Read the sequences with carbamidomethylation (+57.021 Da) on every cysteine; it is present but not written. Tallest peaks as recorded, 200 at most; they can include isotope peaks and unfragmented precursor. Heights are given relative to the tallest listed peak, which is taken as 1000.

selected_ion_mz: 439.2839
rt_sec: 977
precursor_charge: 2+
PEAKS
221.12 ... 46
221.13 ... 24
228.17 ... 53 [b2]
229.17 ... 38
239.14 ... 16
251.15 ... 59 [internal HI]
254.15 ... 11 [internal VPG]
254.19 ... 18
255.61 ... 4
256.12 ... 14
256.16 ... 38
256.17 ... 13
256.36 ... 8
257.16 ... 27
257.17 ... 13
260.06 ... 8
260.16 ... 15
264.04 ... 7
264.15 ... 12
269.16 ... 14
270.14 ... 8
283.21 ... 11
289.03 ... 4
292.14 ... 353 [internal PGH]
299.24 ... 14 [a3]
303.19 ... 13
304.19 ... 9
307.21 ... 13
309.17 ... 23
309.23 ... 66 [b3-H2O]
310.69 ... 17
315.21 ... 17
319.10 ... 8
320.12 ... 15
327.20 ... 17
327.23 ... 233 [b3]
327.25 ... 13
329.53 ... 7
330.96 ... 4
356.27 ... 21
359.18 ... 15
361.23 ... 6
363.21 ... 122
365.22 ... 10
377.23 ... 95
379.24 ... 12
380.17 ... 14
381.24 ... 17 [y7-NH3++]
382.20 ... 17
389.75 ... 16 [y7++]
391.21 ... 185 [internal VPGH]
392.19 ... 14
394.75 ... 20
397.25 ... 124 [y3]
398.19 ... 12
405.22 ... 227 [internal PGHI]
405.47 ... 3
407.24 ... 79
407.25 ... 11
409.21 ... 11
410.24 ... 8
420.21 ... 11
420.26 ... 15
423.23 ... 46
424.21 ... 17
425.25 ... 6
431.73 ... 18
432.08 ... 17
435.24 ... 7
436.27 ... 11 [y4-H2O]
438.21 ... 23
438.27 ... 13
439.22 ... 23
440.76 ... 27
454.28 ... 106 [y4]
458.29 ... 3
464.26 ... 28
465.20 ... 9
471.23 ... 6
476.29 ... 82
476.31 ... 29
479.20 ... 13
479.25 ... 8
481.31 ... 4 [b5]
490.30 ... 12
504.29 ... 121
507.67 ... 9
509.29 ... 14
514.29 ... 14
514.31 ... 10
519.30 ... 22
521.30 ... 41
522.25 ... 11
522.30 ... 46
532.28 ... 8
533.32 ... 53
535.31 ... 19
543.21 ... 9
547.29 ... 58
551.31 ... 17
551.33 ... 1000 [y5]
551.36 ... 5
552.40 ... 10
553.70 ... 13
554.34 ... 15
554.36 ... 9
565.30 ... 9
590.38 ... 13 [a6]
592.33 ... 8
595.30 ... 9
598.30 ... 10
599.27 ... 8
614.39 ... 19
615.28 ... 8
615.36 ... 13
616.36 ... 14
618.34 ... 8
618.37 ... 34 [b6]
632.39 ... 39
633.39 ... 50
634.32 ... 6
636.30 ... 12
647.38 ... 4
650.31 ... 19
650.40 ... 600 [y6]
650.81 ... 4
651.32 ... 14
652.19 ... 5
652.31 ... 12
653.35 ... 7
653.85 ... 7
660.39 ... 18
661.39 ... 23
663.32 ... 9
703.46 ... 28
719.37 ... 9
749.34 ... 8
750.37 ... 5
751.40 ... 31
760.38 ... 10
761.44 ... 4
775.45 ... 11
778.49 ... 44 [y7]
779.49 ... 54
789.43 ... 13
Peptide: VKVPGHIK, probability 0.99
Molecular formula: C41H72N12O9
Precursor error: -1.5 ppm
Share of listed intensity explained: 57%
Protein: thioredoxin-dependent peroxiredoxin (CCNA_01947, A0A0H3CAR2)
Taxon: Caulobacter vibrioides
Measured neutral mass: 876.553 Da
Order not fixed by the main ion series: I7-K8

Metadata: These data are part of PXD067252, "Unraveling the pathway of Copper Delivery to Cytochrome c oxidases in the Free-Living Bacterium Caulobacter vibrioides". organism=Caulobacter vibrioides NA1000. Conditions of this sample: strain: NA1000; material: whole cells. The peptides come from proteins digested with trypsin. Acquisition was done on timsTOF Pro.